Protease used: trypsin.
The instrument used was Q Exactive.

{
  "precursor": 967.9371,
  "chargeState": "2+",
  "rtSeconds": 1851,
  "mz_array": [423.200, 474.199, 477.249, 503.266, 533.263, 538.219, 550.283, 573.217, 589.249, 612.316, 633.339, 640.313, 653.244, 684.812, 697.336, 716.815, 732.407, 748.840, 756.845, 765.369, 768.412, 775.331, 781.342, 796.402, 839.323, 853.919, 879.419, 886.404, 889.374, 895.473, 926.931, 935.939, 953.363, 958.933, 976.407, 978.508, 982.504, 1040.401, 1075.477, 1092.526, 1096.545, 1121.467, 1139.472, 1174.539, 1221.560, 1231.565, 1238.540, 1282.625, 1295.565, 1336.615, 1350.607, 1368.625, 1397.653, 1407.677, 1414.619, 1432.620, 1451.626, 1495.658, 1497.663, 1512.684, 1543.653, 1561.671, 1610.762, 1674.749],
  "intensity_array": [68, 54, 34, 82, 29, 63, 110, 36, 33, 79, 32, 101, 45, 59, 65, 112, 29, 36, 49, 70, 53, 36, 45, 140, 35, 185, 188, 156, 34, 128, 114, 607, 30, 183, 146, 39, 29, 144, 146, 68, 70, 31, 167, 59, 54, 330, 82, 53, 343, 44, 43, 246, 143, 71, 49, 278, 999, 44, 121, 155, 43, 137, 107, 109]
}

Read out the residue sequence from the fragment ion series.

Since the precursor at m/z 967.9371 has charge 2+, its neutral mass is 1933.860 Da.

y series, C-terminal residue first, counted from water plus a proton (19.018):
y 538.219: +519.201 = a stretch that the mass alone does not identify
y 653.244: +115.025 = D
y 839.323: +186.079 = W
y 953.363: +114.040 = N
y 1040.401: +87.038 = S
y 1139.472: +99.071 = V
y 1238.540: +99.068 = V
y 1295.565: +57.025 = G
y 1432.620: +137.055 = H
y 1561.671: +129.051 = E
y 1674.749: +113.078 = L/I
Mass difference, last y ion to MH+: 260.12 = a mass that would fit L/I + M(+15.99), or P + Y

b series, N-terminal end first, starting from the mass of a proton (1.007):
b 640.313: +639.306 = a stretch that the mass alone does not identify
b 697.336: +57.023 = G
b 796.402: +99.066 = V
b 895.473: +99.071 = V
b 982.504: +87.031 = S
b 1096.545: +114.041 = N
b 1282.625: +186.080 = W
b 1397.653: +115.028 = D
b 1512.684: +115.031 = D
MH+ less water exceeds the last b ion by 404.17, corresponding to a stretch that the mass alone does not identify

These singly charged ions give only part of the sequence: [260.12 Da]LEHGVVSNWDD[404.17 Da]. L = Leu or Ile.

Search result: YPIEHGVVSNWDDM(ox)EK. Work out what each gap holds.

260.12: YP, 260.116 by calculation
404.17: M(ox)EK, 404.173 by calculation
Whole peptide: calculated 1933.852 Da, measured 1933.860.

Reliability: 0.99
Explained peaks: 538.219 (y4); 653.244 (y5); 839.323 (y6); 953.363 (y7); 1040.401 (y8); 1139.472 (y9); 1238.540 (y10); 1295.565 (y11); 1432.620 (y12); 716.815 (y12(2+)); 1561.671 (y13); 781.342 (y13(2+)); 1674.749 (y14); 886.404 (y15(2+)); 640.313 (b5); 697.336 (b6); 796.402 (b7); 895.473 (b8); 982.504 (b9); 1096.545 (b10); 1282.625 (b11); 1397.653 (b12); 1512.684 (b13); 756.845 (b13(2+)); 589.249 (y5-CH4SO); 775.331 (y6-CH4SO); 889.374 (y7-CH4SO); 976.407 (y8-CH4SO); 1075.477 (y9-CH4SO); 1121.467 (y9-H2O); 1174.539 (y10-CH4SO); 1231.565 (y11-CH4SO); 1368.625 (y12-CH4SO); 1414.619 (y12-H2O); 684.812 (y12-CH4SO(2+)); 1497.663 (y13-CH4SO); 1543.653 (y13-H2O); 1495.658 (b13-NH3); 612.316 (a5); 768.412 (a7); 935.939 (precursor-CH4SO(2+)); 958.933 (precursor-H2O(2+)); 423.200 (internal EHGV); 477.249 (internal PIEH); 633.339 (internal PIEHGV)